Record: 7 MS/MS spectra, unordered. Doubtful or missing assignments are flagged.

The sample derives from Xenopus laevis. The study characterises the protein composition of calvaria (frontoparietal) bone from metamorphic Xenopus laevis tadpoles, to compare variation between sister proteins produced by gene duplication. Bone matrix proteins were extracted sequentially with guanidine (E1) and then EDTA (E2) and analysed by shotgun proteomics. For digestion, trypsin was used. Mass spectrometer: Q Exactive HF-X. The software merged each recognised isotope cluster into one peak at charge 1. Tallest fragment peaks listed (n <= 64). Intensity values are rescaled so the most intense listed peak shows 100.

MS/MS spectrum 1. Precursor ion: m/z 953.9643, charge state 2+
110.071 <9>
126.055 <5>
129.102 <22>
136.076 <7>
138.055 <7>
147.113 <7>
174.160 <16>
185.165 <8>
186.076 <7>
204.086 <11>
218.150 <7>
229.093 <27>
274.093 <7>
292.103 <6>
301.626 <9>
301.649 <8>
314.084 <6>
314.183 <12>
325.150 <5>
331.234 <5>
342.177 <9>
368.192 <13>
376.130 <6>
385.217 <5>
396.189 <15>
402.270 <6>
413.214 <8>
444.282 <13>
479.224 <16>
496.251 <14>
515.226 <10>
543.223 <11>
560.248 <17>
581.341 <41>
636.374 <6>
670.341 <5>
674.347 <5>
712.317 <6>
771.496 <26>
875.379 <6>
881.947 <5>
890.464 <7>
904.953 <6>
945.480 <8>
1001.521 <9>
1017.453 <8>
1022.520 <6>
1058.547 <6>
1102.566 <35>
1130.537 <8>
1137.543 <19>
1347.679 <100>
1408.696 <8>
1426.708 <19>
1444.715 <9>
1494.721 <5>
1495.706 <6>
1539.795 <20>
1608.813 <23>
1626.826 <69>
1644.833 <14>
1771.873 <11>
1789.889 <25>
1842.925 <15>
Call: GGNLAM[Oxidation]PIDEQEYAALAK
Assignment confidence: very high
Not ruled out: none found
Calculated mass: 1905.9142 Da | Mass error: -0.1 ppm | Explained intensity: 37% | Measured neutral mass: 1905.914 Da
Ion assignments:
* 129.10 = y1-H2O
* 136.08 = immonium Y
* 147.11 = y1
* 218.15 = y2
* 229.09 = b3
* 314.18 = a4
* 325.15 = b4-NH3
* 331.23 = y3
* 342.18 = b4
* 385.22 = a5
* 396.19 = b5-NH3
* 402.27 = y4
* 413.21 = b5
* 496.25 = b6-CH4SO
* 543.22 = b6-NH3
* 560.25 = b6
* 636.37 = y6
* 674.35 = y12^2
* 712.32 = int. PIDEQE
* 1022.52 = y9
* 1137.54 = y10
* 1347.68 = y12
* 1494.72 = y13

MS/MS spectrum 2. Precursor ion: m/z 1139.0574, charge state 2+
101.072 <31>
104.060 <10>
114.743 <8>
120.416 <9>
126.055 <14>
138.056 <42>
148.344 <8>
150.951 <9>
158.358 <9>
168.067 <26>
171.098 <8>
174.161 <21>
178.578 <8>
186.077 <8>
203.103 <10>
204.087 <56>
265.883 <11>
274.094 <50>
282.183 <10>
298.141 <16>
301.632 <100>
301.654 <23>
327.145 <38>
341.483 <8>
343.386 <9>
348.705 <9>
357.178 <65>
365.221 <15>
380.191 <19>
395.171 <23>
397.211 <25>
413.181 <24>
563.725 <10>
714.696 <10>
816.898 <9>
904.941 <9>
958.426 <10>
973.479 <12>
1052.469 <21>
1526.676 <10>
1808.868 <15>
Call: IDQLPIADVM[Oxidation]ISDFGEQNQK
Assignment confidence: low
Not ruled out: none found
Measured neutral mass: 2276.100 Da
Ion assignments:
* 101.07 = immonium Q
* 357.18 = b3
* 1052.47 = y9
* 1526.68 = y13

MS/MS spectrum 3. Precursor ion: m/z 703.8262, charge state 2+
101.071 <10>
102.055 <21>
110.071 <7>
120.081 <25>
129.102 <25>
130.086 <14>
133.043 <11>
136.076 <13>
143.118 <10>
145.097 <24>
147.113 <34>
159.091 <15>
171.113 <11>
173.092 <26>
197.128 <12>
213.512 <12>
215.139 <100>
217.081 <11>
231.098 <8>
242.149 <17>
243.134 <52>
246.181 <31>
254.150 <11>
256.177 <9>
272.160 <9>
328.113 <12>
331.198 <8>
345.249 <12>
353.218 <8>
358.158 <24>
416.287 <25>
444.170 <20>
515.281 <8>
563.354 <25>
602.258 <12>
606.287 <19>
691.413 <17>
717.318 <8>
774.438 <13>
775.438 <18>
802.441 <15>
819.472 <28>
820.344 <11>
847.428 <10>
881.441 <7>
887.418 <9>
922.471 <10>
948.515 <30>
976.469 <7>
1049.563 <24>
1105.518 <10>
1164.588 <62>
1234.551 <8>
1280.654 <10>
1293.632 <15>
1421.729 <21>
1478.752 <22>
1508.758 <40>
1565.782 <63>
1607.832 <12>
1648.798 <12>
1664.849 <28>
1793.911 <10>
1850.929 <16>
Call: TAEEELQGTWDK
Assignment confidence: high
Not ruled out: none found
Calculated mass: 1405.6361 Da | Mass error: +1.2 ppm | Explained intensity: 19% | Measured neutral mass: 1405.638 Da
Ion assignments:
* 101.07 = immonium Q
* 102.06 = immonium E
* 129.10 = y1-H2O
* 130.09 = y1-NH3
* 145.10 = a2
* 147.11 = y1
* 159.09 = immonium W
* 173.09 = b2
* 606.29 = y5
* 717.32 = y6-NH3
* 847.43 = y7
* 976.47 = y8
* 1105.52 = y9
* 1234.55 = y10

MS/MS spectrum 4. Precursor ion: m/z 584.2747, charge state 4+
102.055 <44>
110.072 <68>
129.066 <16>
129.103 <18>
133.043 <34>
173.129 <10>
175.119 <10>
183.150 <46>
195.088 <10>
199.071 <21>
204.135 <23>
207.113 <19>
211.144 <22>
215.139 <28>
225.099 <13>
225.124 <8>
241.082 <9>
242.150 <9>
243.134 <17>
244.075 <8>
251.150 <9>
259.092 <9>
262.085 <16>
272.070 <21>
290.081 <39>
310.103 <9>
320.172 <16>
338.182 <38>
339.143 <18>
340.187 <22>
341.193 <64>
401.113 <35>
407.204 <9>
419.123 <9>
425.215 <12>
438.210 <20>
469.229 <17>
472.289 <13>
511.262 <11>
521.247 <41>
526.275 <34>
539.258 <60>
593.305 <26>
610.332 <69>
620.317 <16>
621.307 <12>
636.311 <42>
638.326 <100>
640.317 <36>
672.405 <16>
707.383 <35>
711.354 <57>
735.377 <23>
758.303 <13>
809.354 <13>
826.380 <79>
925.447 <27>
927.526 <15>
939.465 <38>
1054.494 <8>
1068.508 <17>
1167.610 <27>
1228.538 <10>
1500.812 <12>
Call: SIHSNVPLEEC[Carbamidomethyl]ELDANGQHGK
Assignment confidence: very high
Not ruled out: none found
Calculated mass: 2333.0706 Da | Mass error: -0.4 ppm | Explained intensity: 82% | Measured neutral mass: 2333.070 Da
Ion assignments:
* 102.06 = immonium E
* 110.07 = immonium H
* 129.10 = y1-H2O
* 133.04 = immonium C(cam)
* 173.13 = a2
* 183.15 = int. PL-CO
* 195.09 = int. HG
* 204.14 = y2
* 211.14 = int. PL
* 215.14 = int. LE-CO
* 225.10 = int. HS
* 225.12 = int. LE-H2O
* 241.08 = int. EE-H2O
* 243.13 = int. LE
* 251.15 = int. IH
* 259.09 = int. EE
* 262.09 = int. EC[Carbamidomethyl]-CO
* 272.07 = int. EC[Carbamidomethyl]-H2O
* 290.08 = int. EC[Carbamidomethyl]
* 320.17 = b3-H2O
* 338.18 = b3
* 339.14 = int. HSN
* 340.19 = int. PLE
* 341.19 = y3
* 401.11 = int. EEC[Carbamidomethyl]-H2O
* 407.20 = b4-H2O
* 419.12 = int. EEC[Carbamidomethyl]
* 425.22 = b4
* 438.21 = int. HSNV
* 469.23 = int. PLEE
* 511.26 = a5
* 521.25 = b5-H2O
* 526.28 = y5
* 539.26 = b5
* 610.33 = a6
* 620.32 = b6-H2O
* 638.33 = b6
* 640.32 = y6
* 707.38 = a7
* 711.35 = y7
* 735.38 = b7
* 758.30 = int. PLEEC[Carbamidomethyl]E
* 809.35 = y8-NH3
* 826.38 = y8
* 939.47 = y9
* 1068.51 = y10
* 1228.54 = y11

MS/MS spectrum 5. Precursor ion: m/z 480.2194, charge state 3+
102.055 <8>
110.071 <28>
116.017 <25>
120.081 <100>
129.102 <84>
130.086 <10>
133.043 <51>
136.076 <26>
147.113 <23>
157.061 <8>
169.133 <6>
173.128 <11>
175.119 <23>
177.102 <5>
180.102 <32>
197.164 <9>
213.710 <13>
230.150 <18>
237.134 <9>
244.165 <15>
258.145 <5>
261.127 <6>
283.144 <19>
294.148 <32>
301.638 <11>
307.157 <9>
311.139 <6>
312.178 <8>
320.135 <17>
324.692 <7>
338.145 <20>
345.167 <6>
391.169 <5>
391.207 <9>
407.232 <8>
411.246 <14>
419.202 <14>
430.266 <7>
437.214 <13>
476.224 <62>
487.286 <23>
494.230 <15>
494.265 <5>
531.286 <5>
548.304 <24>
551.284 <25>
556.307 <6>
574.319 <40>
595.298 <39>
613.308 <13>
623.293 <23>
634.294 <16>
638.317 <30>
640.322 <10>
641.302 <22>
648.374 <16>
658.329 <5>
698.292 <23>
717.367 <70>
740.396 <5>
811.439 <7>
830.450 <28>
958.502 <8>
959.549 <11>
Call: EAHVGFC[Carbamidomethyl]SGSIM[Oxidation]K
Assignment confidence: very high
Not ruled out: none found
Calculated mass: 1437.6381 Da | Mass error: -1.2 ppm | Explained intensity: 56% | Measured neutral mass: 1437.636 Da
Ion assignments:
* 102.06 = a1
* 110.07 = immonium H
* 120.08 = immonium F
* 129.10 = y1-H2O
* 130.09 = y1-NH3
* 133.04 = immonium C(cam)
* 147.11 = y1
* 230.15 = y2-CH4SO
* 258.15 = int. GSI
* 294.15 = y2
* 320.14 = b3-H2O
* 338.15 = b3
* 407.23 = y3
* 419.20 = b4-H2O
* 430.27 = y4-CH4SO
* 437.21 = b4
* 476.22 = b5-H2O
* 487.29 = y5-CH4SO
* 494.23 = b5
* 494.27 = y4
* 551.28 = y5
* 574.32 = y6-CH4SO
* 613.31 = a6
* 623.29 = b6-H2O
* 638.32 = y6
* 641.30 = b6

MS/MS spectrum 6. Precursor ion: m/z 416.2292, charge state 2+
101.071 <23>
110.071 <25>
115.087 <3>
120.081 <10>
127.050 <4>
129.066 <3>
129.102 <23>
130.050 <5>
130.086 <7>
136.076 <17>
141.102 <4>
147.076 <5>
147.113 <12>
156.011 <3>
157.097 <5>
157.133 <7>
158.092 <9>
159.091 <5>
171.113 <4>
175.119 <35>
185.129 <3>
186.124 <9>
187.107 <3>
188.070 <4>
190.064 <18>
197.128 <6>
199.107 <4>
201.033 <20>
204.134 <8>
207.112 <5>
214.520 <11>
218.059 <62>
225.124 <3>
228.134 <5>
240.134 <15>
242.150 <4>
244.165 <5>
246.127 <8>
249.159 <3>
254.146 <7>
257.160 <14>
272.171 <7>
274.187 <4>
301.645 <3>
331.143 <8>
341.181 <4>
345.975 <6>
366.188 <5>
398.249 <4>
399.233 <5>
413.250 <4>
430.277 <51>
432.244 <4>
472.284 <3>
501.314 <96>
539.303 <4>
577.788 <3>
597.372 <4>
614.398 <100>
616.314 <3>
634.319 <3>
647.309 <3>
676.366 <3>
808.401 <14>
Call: GC[Carbamidomethyl]LAGVVR
Assignment confidence: high
Not ruled out: none found
Calculated mass: 830.4433 Da | Mass error: +0.7 ppm | Explained intensity: 62% | Measured neutral mass: 830.444 Da
Ion assignments:
* 101.07 = int. AG-CO
* 129.07 = int. AG
* 129.10 = int. GV-CO
* 157.10 = int. GV
* 157.13 = int. LA-CO
* 158.09 = y1-NH3
* 175.12 = y1
* 185.13 = int. LA
* 190.06 = a2
* 218.06 = b2
* 228.13 = int. AGV
* 242.15 = int. LAG
* 257.16 = y2-NH3
* 274.19 = y2
* 331.14 = b3
* 413.25 = y4-NH3
* 430.28 = y4
* 501.31 = y5
* 597.37 = y6-NH3
* 614.40 = y6

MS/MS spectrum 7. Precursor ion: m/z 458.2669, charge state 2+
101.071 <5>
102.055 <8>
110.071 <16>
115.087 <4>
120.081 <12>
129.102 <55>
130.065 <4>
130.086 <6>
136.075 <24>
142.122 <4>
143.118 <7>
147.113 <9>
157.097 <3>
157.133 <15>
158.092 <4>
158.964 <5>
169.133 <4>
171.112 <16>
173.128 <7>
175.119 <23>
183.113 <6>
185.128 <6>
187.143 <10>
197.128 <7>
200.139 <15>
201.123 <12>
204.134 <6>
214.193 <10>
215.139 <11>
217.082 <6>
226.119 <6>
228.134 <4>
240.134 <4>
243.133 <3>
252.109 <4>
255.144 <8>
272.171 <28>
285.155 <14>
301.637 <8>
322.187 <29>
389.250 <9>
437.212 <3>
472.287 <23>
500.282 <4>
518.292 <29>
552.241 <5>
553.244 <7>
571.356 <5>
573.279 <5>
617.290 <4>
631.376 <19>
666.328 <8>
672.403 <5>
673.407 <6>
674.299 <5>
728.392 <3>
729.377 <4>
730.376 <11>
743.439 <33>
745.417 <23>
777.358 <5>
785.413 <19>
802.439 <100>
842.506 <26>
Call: IGNLETLR
Assignment confidence: high
Not ruled out: none found
Calculated mass: 914.5185 Da | Mass error: +0.8 ppm | Explained intensity: 35% | Measured neutral mass: 914.519 Da
Ion assignments:
* 102.06 = immonium E
* 143.12 = a2
* 158.09 = y1-NH3
* 171.11 = b2
* 175.12 = y1
* 285.16 = b3
* 389.25 = y3
* 500.28 = y4-H2O
* 518.29 = y4
* 631.38 = y5
* 728.39 = y6-NH3
* 745.42 = y6
* 785.41 = y7-NH3
* 802.44 = y7